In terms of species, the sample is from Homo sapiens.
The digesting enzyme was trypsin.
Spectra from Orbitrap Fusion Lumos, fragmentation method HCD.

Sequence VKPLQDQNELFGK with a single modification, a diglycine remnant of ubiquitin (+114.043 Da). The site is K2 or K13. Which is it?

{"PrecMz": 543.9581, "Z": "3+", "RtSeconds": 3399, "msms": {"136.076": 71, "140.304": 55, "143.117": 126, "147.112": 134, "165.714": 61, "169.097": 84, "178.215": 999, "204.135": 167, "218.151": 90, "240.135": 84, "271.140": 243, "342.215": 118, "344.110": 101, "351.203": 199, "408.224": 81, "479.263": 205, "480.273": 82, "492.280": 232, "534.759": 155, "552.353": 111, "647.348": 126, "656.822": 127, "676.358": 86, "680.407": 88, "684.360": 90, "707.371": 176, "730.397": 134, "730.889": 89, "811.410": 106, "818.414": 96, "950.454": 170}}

Modified at K2: VK(+114.04)PLQDQNELFGK. Checked against y2 at 204.135, y3 at 351.203 and y8 at 950.454: K2 fits, no fit for K13.

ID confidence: high, 99%
Annotated peaks: 147.112: y1, 204.135: y2, 351.203: y3, 707.371: y6, 950.454: y8, 342.215: b2, 552.353: b4, 680.407: b5, 818.414: y7-NH3